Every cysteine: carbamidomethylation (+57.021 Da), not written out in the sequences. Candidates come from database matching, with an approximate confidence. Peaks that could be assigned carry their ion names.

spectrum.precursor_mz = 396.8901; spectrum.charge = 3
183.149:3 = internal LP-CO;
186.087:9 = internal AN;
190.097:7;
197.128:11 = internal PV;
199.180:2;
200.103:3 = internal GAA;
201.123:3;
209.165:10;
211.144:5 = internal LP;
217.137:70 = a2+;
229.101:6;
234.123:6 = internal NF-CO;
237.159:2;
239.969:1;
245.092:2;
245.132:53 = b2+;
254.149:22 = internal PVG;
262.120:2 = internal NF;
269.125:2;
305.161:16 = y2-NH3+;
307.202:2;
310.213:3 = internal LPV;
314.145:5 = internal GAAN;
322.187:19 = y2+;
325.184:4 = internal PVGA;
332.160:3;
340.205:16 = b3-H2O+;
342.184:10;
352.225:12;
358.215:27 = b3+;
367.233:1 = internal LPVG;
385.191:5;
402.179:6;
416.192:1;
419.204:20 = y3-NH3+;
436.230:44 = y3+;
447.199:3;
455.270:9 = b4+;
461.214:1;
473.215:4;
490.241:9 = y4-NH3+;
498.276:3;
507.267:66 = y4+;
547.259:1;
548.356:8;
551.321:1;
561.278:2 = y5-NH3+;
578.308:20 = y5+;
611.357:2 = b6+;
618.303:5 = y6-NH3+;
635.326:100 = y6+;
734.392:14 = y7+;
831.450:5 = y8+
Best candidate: MILPVGAANFR
Posterior probability: 0.99
Monoisotopic mass: 1187.6485 Da
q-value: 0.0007
Source protein: Alpha-enolase (ENO1, P06733)
Measured neutral mass: 1187.648 Da
Termini: one end was not made by the enzyme
Stretches of unproven order: M1-I2, F10-R11

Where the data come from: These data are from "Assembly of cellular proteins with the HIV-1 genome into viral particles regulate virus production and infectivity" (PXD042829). Sampled organism(s): Homo sapiens. Sample conditions: strain: SupT1; material: whole-cell lysate; dataset: whole-cell proteome. The enzyme used for digestion was trypsin. Mass spectrometer: Q Exactive. The peak lists were processed by MaxQuant, which moves fragments of known charge to their 1+ m/z.